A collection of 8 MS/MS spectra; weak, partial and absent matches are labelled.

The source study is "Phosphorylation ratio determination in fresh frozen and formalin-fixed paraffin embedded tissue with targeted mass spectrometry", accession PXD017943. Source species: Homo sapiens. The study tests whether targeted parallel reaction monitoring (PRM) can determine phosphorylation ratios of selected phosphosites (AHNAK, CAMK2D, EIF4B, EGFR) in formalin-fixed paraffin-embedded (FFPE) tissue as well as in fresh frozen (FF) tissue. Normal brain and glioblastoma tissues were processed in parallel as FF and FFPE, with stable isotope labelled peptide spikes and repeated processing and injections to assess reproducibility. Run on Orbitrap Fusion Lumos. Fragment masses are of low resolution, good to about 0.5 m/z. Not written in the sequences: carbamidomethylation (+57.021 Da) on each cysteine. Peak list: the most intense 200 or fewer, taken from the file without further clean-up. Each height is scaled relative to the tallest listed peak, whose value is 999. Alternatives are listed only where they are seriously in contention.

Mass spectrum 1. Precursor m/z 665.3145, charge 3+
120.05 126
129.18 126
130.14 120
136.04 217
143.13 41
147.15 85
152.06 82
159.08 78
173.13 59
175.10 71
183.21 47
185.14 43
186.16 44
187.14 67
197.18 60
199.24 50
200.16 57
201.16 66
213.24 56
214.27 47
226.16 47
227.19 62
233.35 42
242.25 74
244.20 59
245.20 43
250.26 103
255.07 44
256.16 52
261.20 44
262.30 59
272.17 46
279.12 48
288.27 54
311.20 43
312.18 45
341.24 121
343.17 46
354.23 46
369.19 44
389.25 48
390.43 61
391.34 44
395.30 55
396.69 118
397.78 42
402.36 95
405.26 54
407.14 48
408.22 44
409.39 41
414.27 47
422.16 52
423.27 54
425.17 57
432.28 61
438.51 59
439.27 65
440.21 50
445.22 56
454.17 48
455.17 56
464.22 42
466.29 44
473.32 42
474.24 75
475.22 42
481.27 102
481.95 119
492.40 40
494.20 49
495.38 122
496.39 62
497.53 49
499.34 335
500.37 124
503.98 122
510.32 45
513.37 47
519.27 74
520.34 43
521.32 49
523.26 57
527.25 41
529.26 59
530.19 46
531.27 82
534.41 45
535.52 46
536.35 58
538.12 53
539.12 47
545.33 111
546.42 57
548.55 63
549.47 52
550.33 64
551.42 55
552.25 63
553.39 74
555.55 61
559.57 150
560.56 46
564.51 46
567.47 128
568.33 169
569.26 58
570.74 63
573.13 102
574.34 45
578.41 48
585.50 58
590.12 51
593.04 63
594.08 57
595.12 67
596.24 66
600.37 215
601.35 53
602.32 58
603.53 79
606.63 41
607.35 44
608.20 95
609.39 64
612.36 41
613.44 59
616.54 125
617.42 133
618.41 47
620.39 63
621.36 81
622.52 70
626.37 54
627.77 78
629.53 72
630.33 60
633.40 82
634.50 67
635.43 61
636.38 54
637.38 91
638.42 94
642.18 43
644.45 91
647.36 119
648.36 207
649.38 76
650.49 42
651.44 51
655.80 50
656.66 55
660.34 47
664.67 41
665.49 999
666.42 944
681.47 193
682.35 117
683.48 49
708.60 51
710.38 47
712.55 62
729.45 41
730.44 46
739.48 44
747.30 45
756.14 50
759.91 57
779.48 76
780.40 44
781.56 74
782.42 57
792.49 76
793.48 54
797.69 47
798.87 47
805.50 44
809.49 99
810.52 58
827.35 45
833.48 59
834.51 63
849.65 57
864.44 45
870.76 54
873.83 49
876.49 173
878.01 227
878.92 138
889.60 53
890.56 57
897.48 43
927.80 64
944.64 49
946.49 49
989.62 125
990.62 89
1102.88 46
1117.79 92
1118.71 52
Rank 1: no peptide assigned

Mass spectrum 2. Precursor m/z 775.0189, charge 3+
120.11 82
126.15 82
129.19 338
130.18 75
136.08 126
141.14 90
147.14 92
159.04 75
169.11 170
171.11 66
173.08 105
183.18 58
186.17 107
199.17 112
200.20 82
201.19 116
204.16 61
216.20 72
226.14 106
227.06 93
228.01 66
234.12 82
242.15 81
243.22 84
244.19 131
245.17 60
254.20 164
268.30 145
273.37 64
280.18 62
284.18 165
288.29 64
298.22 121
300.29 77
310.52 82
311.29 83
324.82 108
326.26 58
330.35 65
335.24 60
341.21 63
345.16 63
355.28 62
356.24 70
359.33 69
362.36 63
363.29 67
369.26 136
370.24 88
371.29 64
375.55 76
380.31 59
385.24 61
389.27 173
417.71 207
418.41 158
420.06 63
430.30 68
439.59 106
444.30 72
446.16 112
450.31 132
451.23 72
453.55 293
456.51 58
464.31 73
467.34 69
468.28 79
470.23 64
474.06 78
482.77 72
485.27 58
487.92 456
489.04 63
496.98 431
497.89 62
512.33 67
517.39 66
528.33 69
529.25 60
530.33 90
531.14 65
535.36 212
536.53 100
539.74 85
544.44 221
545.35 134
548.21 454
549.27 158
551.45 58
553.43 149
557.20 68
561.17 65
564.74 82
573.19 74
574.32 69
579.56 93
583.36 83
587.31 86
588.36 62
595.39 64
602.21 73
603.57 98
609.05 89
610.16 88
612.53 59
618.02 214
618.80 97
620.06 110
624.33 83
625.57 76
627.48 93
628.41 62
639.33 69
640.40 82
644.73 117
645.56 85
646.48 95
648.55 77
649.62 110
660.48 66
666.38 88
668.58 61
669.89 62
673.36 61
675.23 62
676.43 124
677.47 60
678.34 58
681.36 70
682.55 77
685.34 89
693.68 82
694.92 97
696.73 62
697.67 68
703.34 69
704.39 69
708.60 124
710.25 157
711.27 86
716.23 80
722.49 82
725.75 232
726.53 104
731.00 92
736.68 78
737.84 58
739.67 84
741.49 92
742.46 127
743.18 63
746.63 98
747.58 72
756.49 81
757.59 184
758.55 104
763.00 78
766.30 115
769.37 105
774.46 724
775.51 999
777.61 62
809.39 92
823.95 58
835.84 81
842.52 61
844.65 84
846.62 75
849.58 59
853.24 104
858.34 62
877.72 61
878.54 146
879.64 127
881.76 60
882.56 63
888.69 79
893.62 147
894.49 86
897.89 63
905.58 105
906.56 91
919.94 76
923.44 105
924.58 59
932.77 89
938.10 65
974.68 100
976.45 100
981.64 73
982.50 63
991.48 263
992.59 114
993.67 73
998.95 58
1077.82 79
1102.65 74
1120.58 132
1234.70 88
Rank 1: RQLHLEGASLELSDDDT(+79.97)ESK
Estimated probability: 50%
Not ruled out: RQLHLEGASLELS(+79.97)DDDTESK (25%); RQLHLEGASLELSDDDTES(+79.97)K (20%)
Positional isomers that this scan does not fully resolve.
Fragment matches (best match): 129.19 [a1 or y1-H2O]; 147.14 [y1]; 268.30 [b2-NH3 or b4++]; 363.29 [y3]; 389.27 [b6++]; 453.55 [b8++]; 496.98 [b9++]; 535.36 [b4]; 536.53 [b4 isotope]; 544.44 [y4]; 553.43 [b10++]; 618.02 [b11++]; 648.55 [b5]; 676.43 [y6-H3PO4]; 677.47 [y6-H3PO4 isotope]; 710.25 [y12++]; 777.61 [b6]; 878.54 [y8-H3PO4]; 905.58 [b8]; 976.45 [y8]; 991.48 [y9-H3PO4]

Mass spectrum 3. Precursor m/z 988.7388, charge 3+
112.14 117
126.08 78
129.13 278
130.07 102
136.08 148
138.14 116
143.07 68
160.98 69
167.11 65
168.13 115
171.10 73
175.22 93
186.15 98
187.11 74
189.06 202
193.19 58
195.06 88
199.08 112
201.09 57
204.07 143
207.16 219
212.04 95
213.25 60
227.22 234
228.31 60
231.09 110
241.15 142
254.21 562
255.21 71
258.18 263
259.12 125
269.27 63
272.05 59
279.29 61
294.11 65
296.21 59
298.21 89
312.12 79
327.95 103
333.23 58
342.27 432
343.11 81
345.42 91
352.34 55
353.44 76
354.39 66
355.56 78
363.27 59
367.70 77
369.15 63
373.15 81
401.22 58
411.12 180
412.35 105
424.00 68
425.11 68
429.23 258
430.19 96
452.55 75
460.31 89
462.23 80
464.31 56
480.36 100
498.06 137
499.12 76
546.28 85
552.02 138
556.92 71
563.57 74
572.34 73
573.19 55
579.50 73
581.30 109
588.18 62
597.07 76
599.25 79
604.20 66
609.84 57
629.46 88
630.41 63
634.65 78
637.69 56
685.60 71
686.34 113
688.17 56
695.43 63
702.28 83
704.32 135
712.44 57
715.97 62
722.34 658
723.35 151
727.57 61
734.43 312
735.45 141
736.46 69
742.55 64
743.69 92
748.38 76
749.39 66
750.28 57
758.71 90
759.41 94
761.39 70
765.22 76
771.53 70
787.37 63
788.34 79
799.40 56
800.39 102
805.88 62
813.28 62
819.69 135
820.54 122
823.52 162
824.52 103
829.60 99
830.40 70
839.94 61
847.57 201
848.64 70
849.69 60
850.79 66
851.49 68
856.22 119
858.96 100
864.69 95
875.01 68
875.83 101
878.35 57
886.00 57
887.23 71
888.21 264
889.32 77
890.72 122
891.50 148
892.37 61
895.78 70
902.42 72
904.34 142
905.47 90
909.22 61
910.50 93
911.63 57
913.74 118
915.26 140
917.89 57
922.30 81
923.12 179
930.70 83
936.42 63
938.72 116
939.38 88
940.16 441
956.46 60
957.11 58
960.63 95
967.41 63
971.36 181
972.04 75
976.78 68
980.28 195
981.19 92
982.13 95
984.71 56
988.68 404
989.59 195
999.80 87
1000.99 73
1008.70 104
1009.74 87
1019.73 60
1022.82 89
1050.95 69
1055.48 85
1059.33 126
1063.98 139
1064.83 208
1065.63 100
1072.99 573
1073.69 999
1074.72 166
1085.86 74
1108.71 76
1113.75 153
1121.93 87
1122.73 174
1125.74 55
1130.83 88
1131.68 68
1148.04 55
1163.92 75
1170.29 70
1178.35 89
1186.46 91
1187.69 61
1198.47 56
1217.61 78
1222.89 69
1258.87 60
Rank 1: RPGTQGHLGPEKEEEES(+79.97)DGEPEDSSTS
Estimated probability: 99%
Molecular formula: C115H179N34O56P; Bond coverage: 8 of 26; Order not shown by the fragments: R1-P2, G3-H7, G9-E11, K12-E15, S17-E20, P21-S25, T26-S27
Fragment matches: 129.13 [a1]; 207.16 [y2]; 254.21 [b2]; 704.32 [y7-H2O]; 722.34 [y7]; 723.35 [y7 isotope]; 734.43 [b7]; 735.45 [b7 isotope]; 823.52 [b15++]; 847.57 [b8]; 848.64 [b8 isotope]; 888.21 [b16++]; 917.89 [y16++]; 1008.70 [b19-H3PO4++]; 1072.99 [b20-H3PO4++]; 1121.93 [b20++ or b21-H3PO4++]

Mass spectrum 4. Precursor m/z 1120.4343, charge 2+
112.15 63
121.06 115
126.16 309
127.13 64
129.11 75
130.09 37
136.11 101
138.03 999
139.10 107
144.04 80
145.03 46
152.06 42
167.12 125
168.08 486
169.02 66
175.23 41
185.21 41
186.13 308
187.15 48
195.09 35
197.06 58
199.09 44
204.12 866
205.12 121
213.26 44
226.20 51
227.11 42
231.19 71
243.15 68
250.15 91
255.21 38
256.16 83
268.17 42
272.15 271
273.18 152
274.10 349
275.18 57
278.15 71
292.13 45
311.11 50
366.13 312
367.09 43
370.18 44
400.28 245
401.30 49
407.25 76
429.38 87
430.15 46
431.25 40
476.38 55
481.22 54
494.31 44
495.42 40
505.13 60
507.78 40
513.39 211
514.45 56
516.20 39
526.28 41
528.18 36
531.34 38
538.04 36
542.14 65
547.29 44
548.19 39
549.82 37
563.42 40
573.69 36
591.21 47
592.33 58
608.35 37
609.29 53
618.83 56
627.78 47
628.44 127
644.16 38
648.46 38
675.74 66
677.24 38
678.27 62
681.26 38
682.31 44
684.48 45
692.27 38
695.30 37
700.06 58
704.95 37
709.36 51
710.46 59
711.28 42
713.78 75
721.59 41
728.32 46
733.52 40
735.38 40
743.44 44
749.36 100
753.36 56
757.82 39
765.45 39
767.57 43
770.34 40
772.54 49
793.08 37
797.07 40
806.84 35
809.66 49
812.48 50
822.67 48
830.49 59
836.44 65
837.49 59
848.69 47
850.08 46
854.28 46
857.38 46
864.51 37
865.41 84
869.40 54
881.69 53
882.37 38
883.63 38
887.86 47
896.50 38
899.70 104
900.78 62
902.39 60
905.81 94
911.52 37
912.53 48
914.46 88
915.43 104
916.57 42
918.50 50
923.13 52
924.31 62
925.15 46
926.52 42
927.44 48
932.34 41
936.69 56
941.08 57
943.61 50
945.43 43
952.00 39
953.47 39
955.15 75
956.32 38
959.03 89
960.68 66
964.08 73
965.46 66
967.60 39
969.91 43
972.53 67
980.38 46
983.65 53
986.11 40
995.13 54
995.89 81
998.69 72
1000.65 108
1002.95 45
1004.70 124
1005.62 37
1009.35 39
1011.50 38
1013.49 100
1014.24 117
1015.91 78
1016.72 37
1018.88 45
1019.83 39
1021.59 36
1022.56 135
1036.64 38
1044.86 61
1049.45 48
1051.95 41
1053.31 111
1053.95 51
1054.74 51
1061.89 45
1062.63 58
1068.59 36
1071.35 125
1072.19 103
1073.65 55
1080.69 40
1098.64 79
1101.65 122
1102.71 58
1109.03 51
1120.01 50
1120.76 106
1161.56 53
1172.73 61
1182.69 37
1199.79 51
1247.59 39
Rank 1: ES(+79.97)PESDTGSATTS(+79.97)SDDIKPR
Estimated probability: 60%
Not ruled out: ES(+79.97)PESDTGSATTSS(+79.97)DDIKPR (20%); ES(+79.97)PESDTGSATT(+79.97)SSDDIKPR (15%)
Positional isomers that this scan does not fully resolve.
Fragment matches (best match): 175.23 [y1]; 199.09 [b2-H3PO4]; 272.15 [y2]; 366.13 [a3]; 400.28 [y3]; 401.30 [y3 isotope]; 505.13 [b4-H2O]; 513.39 [y4]; 514.45 [y4 isotope]; 628.44 [y5]; 728.32 [b7-H3PO4]; 743.44 [y6]; 830.49 [y7]; 865.41 [b8-H2O]; 1000.65 [y9-H3PO4]; 1071.35 [parent-H3PO4++]; 1101.65 [y10-H3PO4]; 1102.71 [y10-H3PO4 isotope]

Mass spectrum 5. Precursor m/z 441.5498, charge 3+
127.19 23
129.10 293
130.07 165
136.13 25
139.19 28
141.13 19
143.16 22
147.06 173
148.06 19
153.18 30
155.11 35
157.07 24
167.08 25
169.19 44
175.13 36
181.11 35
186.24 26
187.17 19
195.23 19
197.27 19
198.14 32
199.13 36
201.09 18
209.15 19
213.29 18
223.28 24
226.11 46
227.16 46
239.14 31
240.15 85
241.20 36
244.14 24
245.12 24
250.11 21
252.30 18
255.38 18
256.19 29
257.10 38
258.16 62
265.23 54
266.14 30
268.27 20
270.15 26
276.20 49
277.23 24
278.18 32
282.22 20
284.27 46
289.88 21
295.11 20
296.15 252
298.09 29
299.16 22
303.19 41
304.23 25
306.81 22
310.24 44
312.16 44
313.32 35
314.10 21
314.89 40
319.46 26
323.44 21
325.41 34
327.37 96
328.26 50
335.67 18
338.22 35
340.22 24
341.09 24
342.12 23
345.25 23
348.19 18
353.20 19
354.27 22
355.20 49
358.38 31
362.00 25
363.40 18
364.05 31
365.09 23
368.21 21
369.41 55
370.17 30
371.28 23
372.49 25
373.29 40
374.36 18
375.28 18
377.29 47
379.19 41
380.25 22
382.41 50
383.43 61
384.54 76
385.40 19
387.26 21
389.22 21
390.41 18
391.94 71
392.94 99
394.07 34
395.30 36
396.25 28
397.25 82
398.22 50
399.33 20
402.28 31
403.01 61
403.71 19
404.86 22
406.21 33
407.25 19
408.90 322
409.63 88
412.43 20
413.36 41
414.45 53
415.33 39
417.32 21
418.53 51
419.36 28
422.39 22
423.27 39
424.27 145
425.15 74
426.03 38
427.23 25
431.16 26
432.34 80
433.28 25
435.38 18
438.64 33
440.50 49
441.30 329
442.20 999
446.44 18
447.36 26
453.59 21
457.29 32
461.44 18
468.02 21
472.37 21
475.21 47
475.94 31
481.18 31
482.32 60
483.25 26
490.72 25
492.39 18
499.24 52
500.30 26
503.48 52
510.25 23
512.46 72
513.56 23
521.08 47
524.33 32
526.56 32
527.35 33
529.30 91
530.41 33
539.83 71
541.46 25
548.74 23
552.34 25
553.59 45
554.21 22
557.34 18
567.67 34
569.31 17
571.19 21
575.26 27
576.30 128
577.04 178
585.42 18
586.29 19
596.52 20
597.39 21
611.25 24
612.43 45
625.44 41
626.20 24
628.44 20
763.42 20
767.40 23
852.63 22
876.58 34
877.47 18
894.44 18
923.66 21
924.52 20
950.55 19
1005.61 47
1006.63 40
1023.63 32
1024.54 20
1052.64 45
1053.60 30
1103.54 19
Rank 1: KS(+79.97)LAPDLAQDGK
Estimated probability: 80%
Not ruled out: other (20%)
Fragment matches: 129.10 [y1-H2O]; 147.06 [y1]; 198.14 [b2-H3PO4]; 296.15 [b2]; 354.27 [b7-H3PO4++]; 408.90 [parent-H3PO4+++]; 438.64 [b8++]; 447.36 [y4]; 539.83 [b11-H3PO4++]; 577.04 [b5]

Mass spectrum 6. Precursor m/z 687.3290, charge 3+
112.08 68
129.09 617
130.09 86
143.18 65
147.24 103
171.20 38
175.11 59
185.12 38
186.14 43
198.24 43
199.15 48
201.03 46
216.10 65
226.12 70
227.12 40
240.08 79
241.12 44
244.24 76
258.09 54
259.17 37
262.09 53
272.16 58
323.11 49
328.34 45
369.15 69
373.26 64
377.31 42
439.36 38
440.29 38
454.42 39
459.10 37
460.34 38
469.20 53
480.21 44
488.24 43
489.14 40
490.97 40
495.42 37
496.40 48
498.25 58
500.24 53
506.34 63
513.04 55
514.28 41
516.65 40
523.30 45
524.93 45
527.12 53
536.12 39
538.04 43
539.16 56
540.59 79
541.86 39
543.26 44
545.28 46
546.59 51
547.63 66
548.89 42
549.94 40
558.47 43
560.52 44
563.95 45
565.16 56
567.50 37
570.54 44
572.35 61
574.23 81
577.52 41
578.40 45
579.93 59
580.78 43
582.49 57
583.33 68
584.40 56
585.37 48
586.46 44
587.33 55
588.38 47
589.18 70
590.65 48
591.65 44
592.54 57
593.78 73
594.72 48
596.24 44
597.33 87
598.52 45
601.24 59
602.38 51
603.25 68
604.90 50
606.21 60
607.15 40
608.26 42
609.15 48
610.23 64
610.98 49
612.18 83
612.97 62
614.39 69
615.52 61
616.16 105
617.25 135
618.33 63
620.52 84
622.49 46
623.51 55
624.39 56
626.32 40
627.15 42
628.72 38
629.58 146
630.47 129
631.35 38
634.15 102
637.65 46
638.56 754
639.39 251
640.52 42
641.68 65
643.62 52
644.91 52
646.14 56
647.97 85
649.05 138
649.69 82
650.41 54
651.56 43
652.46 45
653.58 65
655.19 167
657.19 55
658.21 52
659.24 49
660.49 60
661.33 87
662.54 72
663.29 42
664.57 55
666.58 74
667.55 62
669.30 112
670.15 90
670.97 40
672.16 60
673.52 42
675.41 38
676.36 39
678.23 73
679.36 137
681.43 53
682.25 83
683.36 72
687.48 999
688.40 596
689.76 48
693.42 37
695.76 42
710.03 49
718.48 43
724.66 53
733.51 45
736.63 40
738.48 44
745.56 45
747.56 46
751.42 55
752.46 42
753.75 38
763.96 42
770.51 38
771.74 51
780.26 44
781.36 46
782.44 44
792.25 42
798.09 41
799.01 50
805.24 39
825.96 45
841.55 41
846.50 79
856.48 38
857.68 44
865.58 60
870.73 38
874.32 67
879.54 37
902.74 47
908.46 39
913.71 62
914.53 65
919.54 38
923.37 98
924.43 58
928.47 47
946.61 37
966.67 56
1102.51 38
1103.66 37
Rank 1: KSPVGKS(+79.97)PPSTGSTYGSSQK
Estimated probability: 70%
Not ruled out: KSPVGKSPPS(+79.97)TGSTYGSSQK (15%); KSPVGKSPPST(+79.97)GSTYGSSQK (5%)
Positional isomers that this scan does not fully resolve.
Fragment matches (best match): 129.09 [y1-H2O]; 147.24 [y1]; 216.10 [b2]; 469.20 [b5]; 506.34 [y5]; 574.23 [b11++]; 597.33 [b6]; 598.52 [b6 isotope]; 638.56 [b19+++]; 649.05 [y13++]; 669.30 [y6]; 914.53 [y9]; 923.37 [y18++]; 1102.51 [y11]

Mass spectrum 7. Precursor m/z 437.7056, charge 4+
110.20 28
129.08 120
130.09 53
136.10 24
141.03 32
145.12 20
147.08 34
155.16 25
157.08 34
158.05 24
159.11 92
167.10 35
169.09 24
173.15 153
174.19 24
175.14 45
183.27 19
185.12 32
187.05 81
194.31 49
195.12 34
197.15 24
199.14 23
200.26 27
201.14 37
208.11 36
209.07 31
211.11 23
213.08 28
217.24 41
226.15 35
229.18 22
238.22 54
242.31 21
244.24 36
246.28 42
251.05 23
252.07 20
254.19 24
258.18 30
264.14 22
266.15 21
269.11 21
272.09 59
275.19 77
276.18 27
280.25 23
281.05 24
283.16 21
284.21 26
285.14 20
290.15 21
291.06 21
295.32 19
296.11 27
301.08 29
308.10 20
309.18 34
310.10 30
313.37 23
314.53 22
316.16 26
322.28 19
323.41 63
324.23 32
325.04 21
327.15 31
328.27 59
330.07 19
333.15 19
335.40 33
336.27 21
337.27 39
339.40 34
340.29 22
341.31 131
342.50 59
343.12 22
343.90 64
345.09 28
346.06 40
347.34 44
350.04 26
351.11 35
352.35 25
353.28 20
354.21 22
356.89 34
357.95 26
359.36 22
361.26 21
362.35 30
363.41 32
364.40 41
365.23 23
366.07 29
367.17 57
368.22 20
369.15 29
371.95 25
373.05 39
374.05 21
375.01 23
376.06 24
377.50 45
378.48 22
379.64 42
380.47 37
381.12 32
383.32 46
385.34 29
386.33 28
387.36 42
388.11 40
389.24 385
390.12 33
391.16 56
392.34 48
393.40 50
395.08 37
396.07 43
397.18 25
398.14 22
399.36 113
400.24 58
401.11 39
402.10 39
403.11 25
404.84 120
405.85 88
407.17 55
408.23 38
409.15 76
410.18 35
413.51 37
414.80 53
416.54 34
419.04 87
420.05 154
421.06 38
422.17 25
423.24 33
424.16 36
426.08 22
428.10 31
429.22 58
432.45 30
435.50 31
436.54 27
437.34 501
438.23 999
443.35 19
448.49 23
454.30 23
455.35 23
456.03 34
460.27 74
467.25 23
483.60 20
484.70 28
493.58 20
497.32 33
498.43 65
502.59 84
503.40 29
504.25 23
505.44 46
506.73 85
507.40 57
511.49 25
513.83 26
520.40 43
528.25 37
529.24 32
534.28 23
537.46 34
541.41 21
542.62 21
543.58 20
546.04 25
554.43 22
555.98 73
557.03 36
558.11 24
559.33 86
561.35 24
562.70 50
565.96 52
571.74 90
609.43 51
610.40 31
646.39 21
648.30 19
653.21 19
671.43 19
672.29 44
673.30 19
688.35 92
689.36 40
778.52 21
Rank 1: HHASSGS(+79.97)PEHLQKPR
Estimated probability: 90%
Molecular formula: C70H111N26O25P; Bond coverage: 5 of 14; Order not shown by the fragments: S4-L11, Q12-K13
Fragment matches: 175.14 [y1]; 272.09 [y2]; 275.19 [b2]; 346.06 [b3]; 413.51 [parent-H3PO4++++]; 528.25 [y4]

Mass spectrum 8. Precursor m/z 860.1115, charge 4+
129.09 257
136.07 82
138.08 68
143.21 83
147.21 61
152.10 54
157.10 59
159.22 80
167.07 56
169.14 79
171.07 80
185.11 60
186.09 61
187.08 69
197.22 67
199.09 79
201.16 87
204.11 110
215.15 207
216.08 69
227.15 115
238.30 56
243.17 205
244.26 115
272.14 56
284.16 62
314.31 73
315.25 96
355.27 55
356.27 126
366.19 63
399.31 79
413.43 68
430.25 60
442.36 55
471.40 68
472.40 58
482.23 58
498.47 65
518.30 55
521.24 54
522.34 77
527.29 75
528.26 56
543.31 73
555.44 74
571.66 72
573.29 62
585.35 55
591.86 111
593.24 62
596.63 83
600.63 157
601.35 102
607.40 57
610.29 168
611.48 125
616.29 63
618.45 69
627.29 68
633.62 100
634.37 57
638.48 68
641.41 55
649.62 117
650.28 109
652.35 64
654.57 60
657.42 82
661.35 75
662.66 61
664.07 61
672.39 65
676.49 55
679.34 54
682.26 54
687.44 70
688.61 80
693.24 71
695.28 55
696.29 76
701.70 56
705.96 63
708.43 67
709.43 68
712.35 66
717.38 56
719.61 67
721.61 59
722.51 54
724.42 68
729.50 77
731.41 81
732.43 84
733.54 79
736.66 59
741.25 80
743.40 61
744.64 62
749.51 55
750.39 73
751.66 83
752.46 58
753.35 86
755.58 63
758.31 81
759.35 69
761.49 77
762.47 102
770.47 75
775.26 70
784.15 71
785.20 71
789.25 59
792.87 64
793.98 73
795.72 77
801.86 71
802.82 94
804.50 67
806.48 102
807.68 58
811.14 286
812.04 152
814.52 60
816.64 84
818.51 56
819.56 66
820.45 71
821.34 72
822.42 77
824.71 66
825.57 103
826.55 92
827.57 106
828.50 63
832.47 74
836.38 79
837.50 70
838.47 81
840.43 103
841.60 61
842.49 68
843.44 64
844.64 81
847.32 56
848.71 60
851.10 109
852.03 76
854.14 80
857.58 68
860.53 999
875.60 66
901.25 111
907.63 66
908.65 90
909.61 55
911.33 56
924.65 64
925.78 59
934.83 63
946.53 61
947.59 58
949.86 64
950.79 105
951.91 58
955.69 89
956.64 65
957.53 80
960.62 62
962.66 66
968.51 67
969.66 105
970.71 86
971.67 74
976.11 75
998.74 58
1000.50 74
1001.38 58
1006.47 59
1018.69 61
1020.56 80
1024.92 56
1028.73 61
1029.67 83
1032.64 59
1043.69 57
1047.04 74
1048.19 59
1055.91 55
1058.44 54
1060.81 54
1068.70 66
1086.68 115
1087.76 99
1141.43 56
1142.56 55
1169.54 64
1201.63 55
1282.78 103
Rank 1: LELDGEKETAPEEPGS(+79.97)PAKS(+79.97)APAS(+79.97)PVQS(+79.97)PAK
Estimated probability: 65%
Not ruled out: LELDGEKET(+79.97)APEEPGS(+79.97)PAKSAPAS(+79.97)PVQS(+79.97)PAK (20%); LELDGEKET(+79.97)APEEPGS(+79.97)PAKS(+79.97)APASPVQS(+79.97)PAK (5%); LELDGEKET(+79.97)APEEPGSPAKS(+79.97)APAS(+79.97)PVQS(+79.97)PAK (5%)
Positional isomers that this scan does not fully resolve.
Fragment matches (best match): 129.09 [y1-H2O]; 147.21 [y1]; 215.15 [a2]; 243.17 [b2]; 315.25 [y3]; 356.27 [b3]; 471.40 [b4]; 482.23 [y4]; 610.29 [y5]; 657.42 [b6]; 708.43 [y7-H3PO4]; 709.43 [y6]; 806.48 [y7]; 807.68 [y7 isotope]; 838.47 [y15++]; 946.53 [y9-H3PO4]; 950.79 [y17++]; 1086.68 [b10]; 1087.76 [b10 isotope]; 1141.43 [y10]